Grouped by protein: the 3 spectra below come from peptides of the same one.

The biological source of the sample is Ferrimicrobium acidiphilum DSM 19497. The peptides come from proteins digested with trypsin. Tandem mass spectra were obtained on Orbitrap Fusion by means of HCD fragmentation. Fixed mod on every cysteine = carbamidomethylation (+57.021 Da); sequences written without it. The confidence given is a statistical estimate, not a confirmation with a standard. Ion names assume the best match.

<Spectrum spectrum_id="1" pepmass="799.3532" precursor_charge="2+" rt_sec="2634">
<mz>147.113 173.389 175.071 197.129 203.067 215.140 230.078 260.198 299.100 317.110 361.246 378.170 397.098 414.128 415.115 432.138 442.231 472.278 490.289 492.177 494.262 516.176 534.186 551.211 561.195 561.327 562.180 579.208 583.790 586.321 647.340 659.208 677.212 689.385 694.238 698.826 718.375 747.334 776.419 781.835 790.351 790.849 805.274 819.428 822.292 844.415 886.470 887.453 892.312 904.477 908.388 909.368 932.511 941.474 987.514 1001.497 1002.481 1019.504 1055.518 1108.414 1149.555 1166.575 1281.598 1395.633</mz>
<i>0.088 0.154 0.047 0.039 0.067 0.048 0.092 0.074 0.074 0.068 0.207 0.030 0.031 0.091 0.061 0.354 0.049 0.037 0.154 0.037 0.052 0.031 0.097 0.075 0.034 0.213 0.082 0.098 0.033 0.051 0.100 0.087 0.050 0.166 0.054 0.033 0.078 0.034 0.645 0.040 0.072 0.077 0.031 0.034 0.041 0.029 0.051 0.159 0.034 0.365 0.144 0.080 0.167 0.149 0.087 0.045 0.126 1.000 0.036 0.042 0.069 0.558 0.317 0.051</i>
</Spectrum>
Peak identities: {"147.113": "y1", "260.198": "y2", "361.246": "y3", "490.289": "y4", "561.327": "y5", "689.385": "y6", "776.419": "y7", "904.477": "y8", "1019.504": "y9", "1166.575": "y10", "583.790": "y10²⁺", "1281.598": "y11", "1395.633": "y12", "203.067": "b2", "317.110": "b3", "432.138": "b4", "579.208": "b5", "694.238": "b6", "822.292": "b7", "1108.414": "b10", "472.278": "y4-H2O", "886.470": "y8-H2O", "887.453": "y8-NH3", "1001.497": "y9-H2O", "1002.481": "y9-NH3", "1149.555": "y10-NH3", "299.100": "b3-H2O", "414.128": "b4-H2O", "415.115": "b4-NH3", "561.195": "b5-H2O", "562.180": "b5-NH3", "677.212": "b6-NH3", "805.274": "b7-NH3", "175.071": "a2", "551.211": "a5", "790.351": "parent-H2O²⁺", "790.849": "parent-NH3²⁺", "197.129": "internal TL-H2O", "215.140": "internal TL", "230.078": "internal ND", "492.177": "internal NDFD"}
Match: DSNDFDQSQAETLK (confidence 99%)

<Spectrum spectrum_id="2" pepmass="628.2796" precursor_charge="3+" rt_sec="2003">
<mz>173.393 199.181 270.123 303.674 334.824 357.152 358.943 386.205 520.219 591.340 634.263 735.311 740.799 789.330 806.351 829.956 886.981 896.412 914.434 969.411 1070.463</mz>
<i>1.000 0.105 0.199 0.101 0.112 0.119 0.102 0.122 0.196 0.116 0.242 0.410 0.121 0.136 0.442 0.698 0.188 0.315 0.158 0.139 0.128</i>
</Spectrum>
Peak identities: {"270.123": "y2", "357.152": "y3", "520.219": "y4", "634.263": "y5", "735.311": "y6", "806.351": "y7", "969.411": "y8", "1070.463": "y9", "386.205": "b4", "914.434": "b8", "789.330": "y7-NH3", "896.412": "b8-H2O"}
Match: SGLQYTYTYATNYSHN (confidence 99%)

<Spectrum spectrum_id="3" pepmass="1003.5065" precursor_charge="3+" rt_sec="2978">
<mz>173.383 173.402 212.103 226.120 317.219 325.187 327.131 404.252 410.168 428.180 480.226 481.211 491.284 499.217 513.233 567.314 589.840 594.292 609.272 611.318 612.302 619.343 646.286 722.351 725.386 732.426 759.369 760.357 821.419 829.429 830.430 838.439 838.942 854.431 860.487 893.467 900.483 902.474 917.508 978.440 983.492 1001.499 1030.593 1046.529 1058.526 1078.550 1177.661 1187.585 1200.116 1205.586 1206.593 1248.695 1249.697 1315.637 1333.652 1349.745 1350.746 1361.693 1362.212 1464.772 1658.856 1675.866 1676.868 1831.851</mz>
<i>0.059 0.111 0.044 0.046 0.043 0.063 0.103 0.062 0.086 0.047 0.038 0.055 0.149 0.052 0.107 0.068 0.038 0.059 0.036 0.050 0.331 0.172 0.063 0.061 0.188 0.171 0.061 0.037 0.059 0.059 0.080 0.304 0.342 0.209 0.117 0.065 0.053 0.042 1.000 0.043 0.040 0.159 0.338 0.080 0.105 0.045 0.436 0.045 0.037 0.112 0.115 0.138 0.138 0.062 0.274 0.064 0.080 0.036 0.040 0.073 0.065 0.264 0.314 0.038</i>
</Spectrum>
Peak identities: {"317.219": "y3", "404.252": "y4", "491.284": "y5", "619.343": "y6", "732.426": "y7", "860.487": "y8", "917.508": "y9", "1030.593": "y10", "1177.661": "y11", "1248.695": "y12", "1349.745": "y13", "1464.772": "y14", "1675.866": "y16", "838.439": "y16²⁺", "902.474": "y17²⁺", "513.233": "b6", "612.302": "b7", "725.386": "b8", "854.431": "b9", "1001.499": "b10", "1058.526": "b11", "1205.586": "b12", "1333.652": "b13", "1831.851": "b18", "900.483": "y9-NH3", "1658.856": "y16-NH3", "829.429": "y16-H2O²⁺", "893.467": "y17-H2O²⁺", "594.292": "b7-H2O", "983.492": "b10-H2O", "1187.585": "b12-H2O", "1315.637": "b13-H2O", "212.103": "internal PN", "226.120": "internal QP", "325.187": "internal PGAV", "327.131": "internal PND", "428.180": "internal PNDT", "480.226": "internal FGFQ", "481.211": "internal EFGF", "499.217": "internal PNDTA", "567.314": "internal PGAVLE", "646.286": "internal PNDTAF", "838.942": "y16²⁺ M+1", "1206.593": "b12 M+1", "1249.697": "y12 M+1", "1350.746": "y13 M+1", "1676.868": "y16 M+1"}
Match: ATN(+0.98)PGAVLEFGFQPNDTAFLGQLQSSGIK (confidence 85%)

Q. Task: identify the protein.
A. Leucine-specific-binding protein (livK, A0A0D8FQH3).

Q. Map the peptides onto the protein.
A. DSNDFDQSQAETLK (193-206), ATNPGAVLEFGFQPNDTAFLGQLQSSGIK (238-266), SGLQYTYTYATNYSHN (289-304).

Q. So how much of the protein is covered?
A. 59 of 421 amino acid residues (14%).